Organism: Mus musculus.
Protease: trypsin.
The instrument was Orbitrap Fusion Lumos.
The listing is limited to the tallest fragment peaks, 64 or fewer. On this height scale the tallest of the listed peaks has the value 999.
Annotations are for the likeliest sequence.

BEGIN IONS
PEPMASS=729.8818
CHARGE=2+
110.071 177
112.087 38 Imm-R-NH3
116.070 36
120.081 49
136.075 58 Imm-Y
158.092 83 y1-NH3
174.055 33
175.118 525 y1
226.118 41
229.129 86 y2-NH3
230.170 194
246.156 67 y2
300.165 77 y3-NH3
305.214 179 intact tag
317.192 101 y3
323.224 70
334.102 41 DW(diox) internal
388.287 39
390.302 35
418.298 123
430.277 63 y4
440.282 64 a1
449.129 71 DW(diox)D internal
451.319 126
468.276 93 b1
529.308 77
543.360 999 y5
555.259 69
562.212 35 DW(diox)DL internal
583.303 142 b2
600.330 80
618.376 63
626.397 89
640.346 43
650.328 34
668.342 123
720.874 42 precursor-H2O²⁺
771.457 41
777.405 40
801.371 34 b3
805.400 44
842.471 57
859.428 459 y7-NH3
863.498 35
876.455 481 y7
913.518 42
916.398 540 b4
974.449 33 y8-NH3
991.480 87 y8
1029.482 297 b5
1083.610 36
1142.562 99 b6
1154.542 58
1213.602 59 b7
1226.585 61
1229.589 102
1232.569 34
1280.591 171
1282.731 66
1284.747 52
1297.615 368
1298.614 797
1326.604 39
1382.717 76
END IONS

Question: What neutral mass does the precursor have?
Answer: 1457.749 Da; that is (m/z − 1.00728) times 2.

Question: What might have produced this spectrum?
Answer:
- (tmtpro)-YDW(diox)DLLAAR 0.90